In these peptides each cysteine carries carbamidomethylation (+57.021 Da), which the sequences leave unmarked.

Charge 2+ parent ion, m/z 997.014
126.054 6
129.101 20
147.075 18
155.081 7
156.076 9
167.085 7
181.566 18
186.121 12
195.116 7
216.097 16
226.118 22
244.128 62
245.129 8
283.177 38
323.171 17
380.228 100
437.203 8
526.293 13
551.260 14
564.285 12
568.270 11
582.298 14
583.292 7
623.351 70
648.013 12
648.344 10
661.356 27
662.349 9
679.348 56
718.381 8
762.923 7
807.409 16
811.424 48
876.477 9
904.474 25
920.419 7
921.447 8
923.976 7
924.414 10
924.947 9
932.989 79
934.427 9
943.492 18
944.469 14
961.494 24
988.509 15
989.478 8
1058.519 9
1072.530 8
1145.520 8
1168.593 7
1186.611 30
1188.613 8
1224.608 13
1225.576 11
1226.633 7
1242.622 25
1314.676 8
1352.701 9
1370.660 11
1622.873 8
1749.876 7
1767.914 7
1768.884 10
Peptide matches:
  GAPPQGGNKPQGPPSPPGKPQ - firm
Modifications: none | Chemical formula: C87H137N27O27 | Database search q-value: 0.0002 | Protein match: Basic salivary proline-rich protein 2 (PRB2, P02812) | Organism: Homo sapiens | Residues whose order the peaks leave open: G1-A2, Q5-K9, G12-P13, P14-S15, P17-K19
Peak labels: 147.075 -> y1, 155.081 -> internal GP, 226.118 -> b3, 244.128 -> y2, 283.177 -> internal PGK, 323.171 -> b4, 380.228 -> internal PPGK, 526.293 -> y5, 582.298 -> internal PQGGNK, 623.351 -> y6, 807.409 -> b9, 904.474 -> b10, 923.976 -> b20(2+), 932.989 -> y19(2+), 943.492 -> y10-H2O, 944.469 -> y10-NH3, 961.494 -> y10, 988.509 -> precursor-NH3(2+), 1072.530 -> b12-NH3, 1168.593 -> b13-H2O, 1186.611 -> b13, 1370.660 -> b15, 1749.876 -> b19, 1767.914 -> y18

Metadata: Organism of origin: Homo sapiens. Endogenous (native) tear fluid peptides were profiled to characterise circulating O-glycopeptides and how O-glycan proximity affects proteolytic cleavage. Tear fluid from two individual donors and one pooled sample was analysed label-free without enzymatic digestion. Data were acquired on peptides that had not been treated with a protease. Fragmentation was carried out by HCD, with Orbitrap Eclipse as the instrument.